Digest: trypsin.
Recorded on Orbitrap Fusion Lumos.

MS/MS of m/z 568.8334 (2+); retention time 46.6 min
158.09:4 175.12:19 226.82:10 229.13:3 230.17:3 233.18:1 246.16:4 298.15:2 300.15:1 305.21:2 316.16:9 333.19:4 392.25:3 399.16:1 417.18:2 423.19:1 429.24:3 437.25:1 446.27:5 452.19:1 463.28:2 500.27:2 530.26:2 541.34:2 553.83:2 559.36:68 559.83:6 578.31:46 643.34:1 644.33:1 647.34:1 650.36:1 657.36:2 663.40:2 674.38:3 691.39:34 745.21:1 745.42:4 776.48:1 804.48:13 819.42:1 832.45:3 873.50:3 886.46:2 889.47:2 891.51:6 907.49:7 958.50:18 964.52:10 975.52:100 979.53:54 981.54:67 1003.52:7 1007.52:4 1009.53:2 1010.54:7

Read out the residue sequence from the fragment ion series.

In neutral form, the 2+ precursor at m/z 568.8334 has a mass of 1135.652 Da.

Stepping through the y ions from the C-terminus, beginning from water plus a proton (19.018):
y1 175.12: +156.10 = R
y2 246.16: +71.04 = A
y3 333.19: +87.03 = S
y4 446.27: +113.08 = L/I
y5 559.36: +113.09 = L/I
y6 674.38: +115.02 = D
y7 745.42: +71.04 = A
What is left from the last y ion to MH+: 391.24 = S with the terminal +304.21

b series (read from the N-terminus; start 1.007, a proton):
b1 392.25: +391.24 = S with the terminal +304.21
b2 463.28: +71.03 = A
b3 578.31: +115.03 = D
b4 691.39: +113.08 = L/I
b5 804.48: +113.09 = L/I
b6 891.51: +87.03 = S
Subtract the last b ion from the whole peptide (MH+, less water): 227.14 = maybe A + R, or L/I + N, or Q + V; order not shown

Peptide: (tmtpro)-SADIISAR | calculated mass: 1135.652 Da. The steps do not tell L from I, so the letters chosen there are not shown by the ladders.

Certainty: 0.99
Ion assignments:
158.09 y1-NH3
175.12 y1
229.13 y2-NH3
246.16 y2
300.15 internal ADI
305.21 cleaved tag
316.16 y3-NH3
333.19 y3
392.25 b1
429.24 y4-NH3
446.27 y4
463.28 b2
541.34 y5-H2O
559.36 y5
559.83 precursor-H2O++
578.31 b3
657.36 y6-NH3
663.40 a4
674.38 y6
691.39 b4
745.42 y7
776.48 a5
804.48 b5
873.50 b6-H2O
891.51 b6